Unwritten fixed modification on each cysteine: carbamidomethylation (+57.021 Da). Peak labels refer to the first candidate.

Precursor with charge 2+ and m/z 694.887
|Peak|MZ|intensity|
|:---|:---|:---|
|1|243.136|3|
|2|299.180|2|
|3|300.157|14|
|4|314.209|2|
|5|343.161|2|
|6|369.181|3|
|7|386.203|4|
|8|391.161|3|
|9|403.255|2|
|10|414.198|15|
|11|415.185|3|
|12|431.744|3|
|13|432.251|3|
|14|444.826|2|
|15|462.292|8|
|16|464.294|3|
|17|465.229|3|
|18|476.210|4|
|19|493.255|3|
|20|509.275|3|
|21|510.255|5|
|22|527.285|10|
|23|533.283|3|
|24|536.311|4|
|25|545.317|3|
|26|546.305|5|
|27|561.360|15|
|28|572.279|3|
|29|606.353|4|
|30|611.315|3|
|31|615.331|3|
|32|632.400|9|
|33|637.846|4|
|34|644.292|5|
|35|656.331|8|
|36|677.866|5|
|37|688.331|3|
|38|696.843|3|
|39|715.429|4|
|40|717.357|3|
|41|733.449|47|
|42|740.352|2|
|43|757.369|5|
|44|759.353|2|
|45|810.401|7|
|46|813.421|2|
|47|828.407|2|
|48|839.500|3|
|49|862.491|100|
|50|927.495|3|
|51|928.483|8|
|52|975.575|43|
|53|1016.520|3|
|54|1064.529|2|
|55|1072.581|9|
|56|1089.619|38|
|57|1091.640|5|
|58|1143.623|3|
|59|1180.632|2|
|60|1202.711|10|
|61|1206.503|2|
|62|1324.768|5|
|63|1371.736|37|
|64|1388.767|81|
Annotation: 462.292 -> y3; 561.360 -> y4; 632.400 -> y5; 733.449 -> y6; 862.491 -> y7; 431.744 -> y7(2+); 975.575 -> y8; 1089.619 -> y9; 545.317 -> y9(2+); 1202.711 -> y10; 300.157 -> b3; 414.198 -> b4; 527.285 -> b5; 656.331 -> b6; 757.369 -> b7; 828.407 -> b8; 927.495 -> b9; 715.429 -> y6-18; 1072.581 -> y9-17; 536.311 -> y9-18(2+); 509.275 -> b5-18; 510.255 -> b5-17; 740.352 -> b7-17; 810.401 -> b8-18; 386.203 -> a4; 1388.767 -> prec; 243.136 -> IE internal; 314.209 -> VK(+86.04) internal
Top hit: DALNIETAVK(+86.04)TK
ID confidence: very likely
Other contenders: -
Mods: hydroxyisobutyrylation on K10 | Elemental formula: C60H105N15O22 | Theoretical neutral mass: 1387.7559 Da | Matched intensity: 75% | Backbone bonds with an ion: 8 of 11 | Taxon: Mus musculus

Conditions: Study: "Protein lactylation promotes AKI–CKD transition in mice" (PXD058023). Sample source (organism): Mus musculus. enzyme=trypsin. The instrument was timsTOF Pro. Fragment m/z values are singly charged equivalents where a charge could be assigned, and as recorded otherwise.